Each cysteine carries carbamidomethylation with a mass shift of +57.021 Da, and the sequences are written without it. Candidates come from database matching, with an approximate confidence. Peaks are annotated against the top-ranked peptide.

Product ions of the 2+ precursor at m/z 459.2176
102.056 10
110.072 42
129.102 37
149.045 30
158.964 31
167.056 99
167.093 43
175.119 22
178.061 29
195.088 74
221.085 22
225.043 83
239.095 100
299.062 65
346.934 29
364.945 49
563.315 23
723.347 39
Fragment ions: 175.12 is y1+ +R; 563.32 is y5+; 723.35 is y6+ +C; 195.09 is b2+ +GH; 167.09 is a2+; 110.07 is imm(H)
Best candidate: GHCISTSR
Estimated confidence: likely

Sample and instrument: The origin of the sample is Rattus norvegicus. Sample conditions: method: nanoLC-MS/MS, data-dependent acquisition, label-free. The enzyme used for digestion was trypsin.